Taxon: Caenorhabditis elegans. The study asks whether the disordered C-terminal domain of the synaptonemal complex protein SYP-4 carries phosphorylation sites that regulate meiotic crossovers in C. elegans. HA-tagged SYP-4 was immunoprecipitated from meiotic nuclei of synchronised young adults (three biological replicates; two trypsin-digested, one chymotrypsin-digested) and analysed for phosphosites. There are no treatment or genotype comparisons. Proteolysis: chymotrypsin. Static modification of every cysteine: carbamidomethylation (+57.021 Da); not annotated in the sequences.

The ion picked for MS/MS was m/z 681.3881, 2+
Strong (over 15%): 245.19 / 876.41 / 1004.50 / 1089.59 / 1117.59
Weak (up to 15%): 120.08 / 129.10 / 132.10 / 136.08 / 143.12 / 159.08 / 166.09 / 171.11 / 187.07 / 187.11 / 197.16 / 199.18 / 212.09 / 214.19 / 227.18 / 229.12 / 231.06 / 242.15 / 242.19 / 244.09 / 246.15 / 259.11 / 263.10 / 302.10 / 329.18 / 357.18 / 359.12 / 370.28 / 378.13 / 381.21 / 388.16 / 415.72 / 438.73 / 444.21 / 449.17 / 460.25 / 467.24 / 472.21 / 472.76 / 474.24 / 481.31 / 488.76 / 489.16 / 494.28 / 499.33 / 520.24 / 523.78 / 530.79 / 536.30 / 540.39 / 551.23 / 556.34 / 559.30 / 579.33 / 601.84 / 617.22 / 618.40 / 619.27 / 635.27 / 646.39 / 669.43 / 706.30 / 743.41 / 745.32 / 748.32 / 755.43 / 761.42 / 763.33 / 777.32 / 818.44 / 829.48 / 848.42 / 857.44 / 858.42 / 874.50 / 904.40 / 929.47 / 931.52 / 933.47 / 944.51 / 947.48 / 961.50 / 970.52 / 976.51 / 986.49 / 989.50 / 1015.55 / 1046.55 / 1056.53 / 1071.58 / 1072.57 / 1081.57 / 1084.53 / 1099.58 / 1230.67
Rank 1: KIKEFDDAGLIL
Confidence: near certain
Modifications: none
Formula: C63H104N14O19
Precursor mass error: +1.0 ppm
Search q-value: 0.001
Protein: Nucleolar protein 56 (nol-56, Q21276)
Measured neutral mass: 1360.762 Da
Termini: one end was not made by the enzyme
Residues whose order the peaks leave open: K1-I2
What each peak is:
mz,ion
120.08,immonium F
132.10,y1
143.12,internal-GL-28
159.08,internal-DA-28
171.11,internal-GL
187.07,internal-DA
214.19,a2
227.18,y2-18
231.06,internal-DD
242.15,internal-AGL
242.19,b2
244.09,internal-DAG
245.19,y2
263.10,internal-FD
302.10,internal-DDA
357.18,internal-DAGL
359.12,internal-DDAG
370.28,b3
378.13,internal-FDD
381.21,b6^2
438.73,b7^2
449.17,internal-FDDA
474.24,b8^2
481.31,b4-18
499.33,b4
520.24,internal-KEFD
559.30,b10^2
618.40,a5
646.39,b5
743.41,b6-18
761.42,b6
929.47,b8-18
947.48,b8
976.51,a9
986.49,b9-18
1004.50,b9
1089.59,a10
1099.58,b10-18
1117.59,b10
1230.67,b11